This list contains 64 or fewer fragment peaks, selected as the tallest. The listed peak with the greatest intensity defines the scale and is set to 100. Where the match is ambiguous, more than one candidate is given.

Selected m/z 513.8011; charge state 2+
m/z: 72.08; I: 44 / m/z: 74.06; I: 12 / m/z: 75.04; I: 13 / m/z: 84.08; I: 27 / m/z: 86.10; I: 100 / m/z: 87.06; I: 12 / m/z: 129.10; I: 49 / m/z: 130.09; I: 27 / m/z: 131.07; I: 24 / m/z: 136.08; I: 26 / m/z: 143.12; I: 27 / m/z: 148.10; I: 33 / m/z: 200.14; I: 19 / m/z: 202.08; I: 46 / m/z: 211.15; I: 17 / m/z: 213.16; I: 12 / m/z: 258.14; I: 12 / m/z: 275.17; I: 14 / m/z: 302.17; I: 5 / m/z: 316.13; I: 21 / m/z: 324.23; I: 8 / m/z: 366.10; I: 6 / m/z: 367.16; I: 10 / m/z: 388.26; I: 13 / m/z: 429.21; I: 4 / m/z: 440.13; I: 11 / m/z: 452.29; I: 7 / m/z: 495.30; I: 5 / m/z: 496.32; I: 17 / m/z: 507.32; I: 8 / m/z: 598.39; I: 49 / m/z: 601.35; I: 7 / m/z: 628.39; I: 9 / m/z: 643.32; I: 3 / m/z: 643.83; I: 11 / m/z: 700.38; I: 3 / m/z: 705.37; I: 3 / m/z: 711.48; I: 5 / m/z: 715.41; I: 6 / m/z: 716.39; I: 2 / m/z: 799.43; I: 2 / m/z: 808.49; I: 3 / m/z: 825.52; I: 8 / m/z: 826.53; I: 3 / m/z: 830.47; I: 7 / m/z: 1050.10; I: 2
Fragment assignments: 86.10 = imm(L/I); 598.39 = y5; 129.10 = y1-H2O; 202.08 = b2; 130.09 = y1-NH3; 84.08 = imm(K-NH3); 316.13 = b3; 211.15 = int. LP; 275.17 = y2; 388.26 = y3; 258.14 = y2-NH3; 87.06 = imm(N); 324.23 = int. LPL; 825.52 = y7; 452.29 = int. PLIQ; 711.48 = y6; 429.21 = b4; 808.49 = y7-NH3
Match: SNNLPLIQK
Posterior probability: 99%
Modified residues: none
Calculated mass: 1025.5869 Da
Explained intensity: 56%
Backbone bonds with an ion: 5 of 8
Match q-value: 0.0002
Precursor neutral mass: 1025.588 Da

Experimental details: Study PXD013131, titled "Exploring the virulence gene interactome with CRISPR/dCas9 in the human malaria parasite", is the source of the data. The analysed material came from Plasmodium falciparum 3D7. Sample conditions: strain: 3D7. Proteolysis: trypsin. Instrument: Q Exactive HF-X; fragmentation: HCD.